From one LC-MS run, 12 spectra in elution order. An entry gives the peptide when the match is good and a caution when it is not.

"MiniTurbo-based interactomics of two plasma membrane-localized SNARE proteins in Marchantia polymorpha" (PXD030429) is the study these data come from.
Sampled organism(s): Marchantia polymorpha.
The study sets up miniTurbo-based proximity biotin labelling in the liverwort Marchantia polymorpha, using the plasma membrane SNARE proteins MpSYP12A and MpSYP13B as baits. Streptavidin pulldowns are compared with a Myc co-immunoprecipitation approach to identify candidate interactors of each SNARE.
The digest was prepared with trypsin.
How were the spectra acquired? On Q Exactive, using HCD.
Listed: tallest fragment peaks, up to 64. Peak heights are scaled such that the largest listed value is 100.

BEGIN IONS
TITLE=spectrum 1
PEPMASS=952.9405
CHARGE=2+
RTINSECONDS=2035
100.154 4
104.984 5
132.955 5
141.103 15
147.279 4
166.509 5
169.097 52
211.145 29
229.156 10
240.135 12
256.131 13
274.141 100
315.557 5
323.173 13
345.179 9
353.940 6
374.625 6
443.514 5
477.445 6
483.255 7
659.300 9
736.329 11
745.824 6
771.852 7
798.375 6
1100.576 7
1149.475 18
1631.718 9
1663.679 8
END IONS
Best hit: KSVEGEDSTDTPAATAAPAS (weak, 60%)
Observed mass: 1903.866 Da
Assigned peaks: 141.10 = int. PA-CO, 169.10 = int. PA, 240.14 = int. PAA, 256.13 = y3-H2O, 274.14 = y3, 345.18 = y4, 483.26 = b5-H2O, 659.30 = b13++, 736.33 = b15-H2O++, 771.85 = b16-H2O++, 1149.48 = b11, 1631.72 = b17

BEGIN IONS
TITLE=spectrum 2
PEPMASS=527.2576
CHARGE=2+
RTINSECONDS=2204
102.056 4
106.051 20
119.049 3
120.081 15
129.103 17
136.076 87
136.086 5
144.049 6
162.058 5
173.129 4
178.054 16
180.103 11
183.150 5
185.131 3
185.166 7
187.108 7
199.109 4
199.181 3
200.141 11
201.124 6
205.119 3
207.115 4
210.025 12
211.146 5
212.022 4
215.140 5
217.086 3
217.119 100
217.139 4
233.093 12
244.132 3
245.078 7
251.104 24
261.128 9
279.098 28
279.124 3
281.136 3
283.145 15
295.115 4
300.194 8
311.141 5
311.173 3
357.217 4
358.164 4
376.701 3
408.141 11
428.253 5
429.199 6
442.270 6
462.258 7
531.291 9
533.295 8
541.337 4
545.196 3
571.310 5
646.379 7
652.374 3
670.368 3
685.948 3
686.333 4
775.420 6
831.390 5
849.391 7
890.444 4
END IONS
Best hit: no peptide assigned
Observed mass: 1052.501 Da

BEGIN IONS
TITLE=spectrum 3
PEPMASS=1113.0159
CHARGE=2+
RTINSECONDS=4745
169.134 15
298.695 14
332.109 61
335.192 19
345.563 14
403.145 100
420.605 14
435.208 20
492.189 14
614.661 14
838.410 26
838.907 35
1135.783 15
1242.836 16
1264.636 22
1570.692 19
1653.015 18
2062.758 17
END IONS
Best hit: [+42.0106]-SSDAFPVESNGLSESGNGLSTK (weak, 60%)
Observed mass: 2224.017 Da
Assigned peaks: 332.11 = b3, 335.19 = y3, 403.15 = b4, 838.41 = y17++, 838.91 = y17++ iso1

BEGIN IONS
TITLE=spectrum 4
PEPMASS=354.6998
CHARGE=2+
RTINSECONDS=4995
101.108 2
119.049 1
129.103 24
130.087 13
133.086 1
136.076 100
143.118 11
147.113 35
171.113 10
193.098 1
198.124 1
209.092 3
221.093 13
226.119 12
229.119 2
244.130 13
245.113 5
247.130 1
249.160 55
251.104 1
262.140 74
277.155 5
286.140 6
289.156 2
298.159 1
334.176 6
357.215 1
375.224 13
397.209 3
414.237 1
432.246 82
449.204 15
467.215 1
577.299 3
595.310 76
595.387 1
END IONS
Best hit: no peptide assigned
Observed mass: 707.385 Da

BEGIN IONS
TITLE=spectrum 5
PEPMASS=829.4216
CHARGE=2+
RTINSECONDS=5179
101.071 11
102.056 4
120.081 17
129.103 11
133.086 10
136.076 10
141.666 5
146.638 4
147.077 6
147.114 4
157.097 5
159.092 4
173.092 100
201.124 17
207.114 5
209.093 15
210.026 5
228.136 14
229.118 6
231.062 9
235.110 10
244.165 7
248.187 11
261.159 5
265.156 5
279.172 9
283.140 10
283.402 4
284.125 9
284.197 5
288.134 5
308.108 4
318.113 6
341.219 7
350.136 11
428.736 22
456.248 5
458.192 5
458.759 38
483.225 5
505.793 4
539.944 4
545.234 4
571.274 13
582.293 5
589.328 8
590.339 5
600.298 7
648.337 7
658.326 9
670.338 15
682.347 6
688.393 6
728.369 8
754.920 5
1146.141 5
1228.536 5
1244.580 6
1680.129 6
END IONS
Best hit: no peptide assigned
Observed mass: 1656.829 Da

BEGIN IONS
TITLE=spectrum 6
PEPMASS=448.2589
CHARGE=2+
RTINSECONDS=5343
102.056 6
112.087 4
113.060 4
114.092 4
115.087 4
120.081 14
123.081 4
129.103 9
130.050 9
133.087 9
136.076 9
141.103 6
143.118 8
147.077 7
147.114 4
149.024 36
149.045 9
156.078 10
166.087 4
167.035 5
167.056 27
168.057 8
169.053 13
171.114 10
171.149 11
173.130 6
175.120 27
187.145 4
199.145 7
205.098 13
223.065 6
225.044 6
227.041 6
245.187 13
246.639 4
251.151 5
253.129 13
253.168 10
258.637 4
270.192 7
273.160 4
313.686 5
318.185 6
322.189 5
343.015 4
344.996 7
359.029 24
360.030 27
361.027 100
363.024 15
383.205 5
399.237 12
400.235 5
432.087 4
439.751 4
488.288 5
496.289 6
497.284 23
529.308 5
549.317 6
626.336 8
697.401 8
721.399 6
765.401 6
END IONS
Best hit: IREPPQR (weak, 40%)
Observed mass: 894.503 Da
Assigned peaks: 102.06 = imm(E), 112.09 = imm(R-NH3), 175.12 = y1, 253.17 = b2-NH3, 270.19 = b2, 383.21 = y3-NH3, 399.24 = b3, 400.24 = y3, 439.75 = parent-NH3++, 496.29 = b4, 497.28 = y4, 626.34 = y5, 721.40 = b6, 765.40 = y6-NH3

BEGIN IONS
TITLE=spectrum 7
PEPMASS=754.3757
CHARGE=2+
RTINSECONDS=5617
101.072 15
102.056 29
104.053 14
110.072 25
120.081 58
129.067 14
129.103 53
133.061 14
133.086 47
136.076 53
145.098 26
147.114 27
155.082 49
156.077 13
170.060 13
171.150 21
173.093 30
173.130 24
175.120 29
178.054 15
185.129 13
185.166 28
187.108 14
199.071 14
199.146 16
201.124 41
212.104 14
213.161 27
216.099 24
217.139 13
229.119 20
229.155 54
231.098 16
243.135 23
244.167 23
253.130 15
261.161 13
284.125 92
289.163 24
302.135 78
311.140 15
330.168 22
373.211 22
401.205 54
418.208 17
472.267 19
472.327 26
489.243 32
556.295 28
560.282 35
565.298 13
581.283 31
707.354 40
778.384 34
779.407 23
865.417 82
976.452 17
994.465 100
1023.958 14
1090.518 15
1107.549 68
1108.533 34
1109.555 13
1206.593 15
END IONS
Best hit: unidentified
Observed mass: 1506.737 Da

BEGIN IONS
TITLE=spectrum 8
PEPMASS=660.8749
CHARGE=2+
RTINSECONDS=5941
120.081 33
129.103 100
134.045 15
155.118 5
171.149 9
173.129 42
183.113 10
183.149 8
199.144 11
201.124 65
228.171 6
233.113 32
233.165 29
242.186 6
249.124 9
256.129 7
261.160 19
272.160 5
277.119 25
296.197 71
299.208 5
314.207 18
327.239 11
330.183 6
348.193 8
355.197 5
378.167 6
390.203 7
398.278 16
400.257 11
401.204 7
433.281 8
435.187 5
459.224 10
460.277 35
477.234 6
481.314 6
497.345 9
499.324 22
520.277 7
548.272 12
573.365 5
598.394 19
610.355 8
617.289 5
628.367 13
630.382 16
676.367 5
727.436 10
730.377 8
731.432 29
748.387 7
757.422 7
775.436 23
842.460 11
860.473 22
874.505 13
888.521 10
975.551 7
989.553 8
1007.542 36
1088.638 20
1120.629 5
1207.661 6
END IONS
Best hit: unassigned
Observed mass: 1319.735 Da

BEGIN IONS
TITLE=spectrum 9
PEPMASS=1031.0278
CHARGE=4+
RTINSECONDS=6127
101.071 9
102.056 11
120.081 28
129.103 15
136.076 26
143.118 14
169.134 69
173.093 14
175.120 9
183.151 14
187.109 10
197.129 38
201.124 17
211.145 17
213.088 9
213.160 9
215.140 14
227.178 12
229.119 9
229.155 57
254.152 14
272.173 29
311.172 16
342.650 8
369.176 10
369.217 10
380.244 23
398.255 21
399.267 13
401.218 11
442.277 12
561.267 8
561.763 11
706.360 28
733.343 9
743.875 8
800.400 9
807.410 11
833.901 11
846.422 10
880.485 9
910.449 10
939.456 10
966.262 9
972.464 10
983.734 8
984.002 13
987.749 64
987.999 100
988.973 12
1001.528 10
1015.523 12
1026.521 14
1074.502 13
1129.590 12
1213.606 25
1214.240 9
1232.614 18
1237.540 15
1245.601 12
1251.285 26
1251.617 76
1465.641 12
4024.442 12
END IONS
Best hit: not identified
Observed mass: 4120.082 Da

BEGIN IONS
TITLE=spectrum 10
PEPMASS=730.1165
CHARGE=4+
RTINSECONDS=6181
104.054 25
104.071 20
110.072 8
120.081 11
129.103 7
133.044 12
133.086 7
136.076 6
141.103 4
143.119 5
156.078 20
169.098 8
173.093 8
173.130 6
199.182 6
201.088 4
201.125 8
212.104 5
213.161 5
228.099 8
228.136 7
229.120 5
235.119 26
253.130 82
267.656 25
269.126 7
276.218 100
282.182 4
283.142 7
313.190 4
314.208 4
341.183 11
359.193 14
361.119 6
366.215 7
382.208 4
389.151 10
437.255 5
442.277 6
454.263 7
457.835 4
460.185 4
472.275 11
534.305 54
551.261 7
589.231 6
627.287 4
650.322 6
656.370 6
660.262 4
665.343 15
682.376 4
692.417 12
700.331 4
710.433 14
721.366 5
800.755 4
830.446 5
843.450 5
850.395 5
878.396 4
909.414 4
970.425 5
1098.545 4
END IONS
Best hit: none found
Observed mass: 2916.437 Da

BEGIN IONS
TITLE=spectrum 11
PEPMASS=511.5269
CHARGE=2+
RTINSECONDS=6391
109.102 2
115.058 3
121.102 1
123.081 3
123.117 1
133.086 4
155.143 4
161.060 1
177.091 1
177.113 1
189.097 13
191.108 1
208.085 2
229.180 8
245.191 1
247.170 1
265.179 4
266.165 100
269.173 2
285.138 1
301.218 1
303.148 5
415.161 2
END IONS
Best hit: no confident match
Observed mass: 1021.039 Da

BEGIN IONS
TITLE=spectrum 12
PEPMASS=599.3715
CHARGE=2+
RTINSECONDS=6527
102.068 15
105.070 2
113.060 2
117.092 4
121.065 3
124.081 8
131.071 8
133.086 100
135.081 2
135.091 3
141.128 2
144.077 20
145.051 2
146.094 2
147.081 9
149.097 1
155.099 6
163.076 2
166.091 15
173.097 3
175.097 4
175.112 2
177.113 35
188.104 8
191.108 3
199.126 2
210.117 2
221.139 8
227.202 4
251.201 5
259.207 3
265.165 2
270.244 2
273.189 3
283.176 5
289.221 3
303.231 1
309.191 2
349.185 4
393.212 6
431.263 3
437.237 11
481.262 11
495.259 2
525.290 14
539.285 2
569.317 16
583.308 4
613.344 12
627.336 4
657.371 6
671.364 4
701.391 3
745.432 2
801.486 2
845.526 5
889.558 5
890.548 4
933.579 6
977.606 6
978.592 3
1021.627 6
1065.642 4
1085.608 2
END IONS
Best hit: unassigned
Observed mass: 1196.728 Da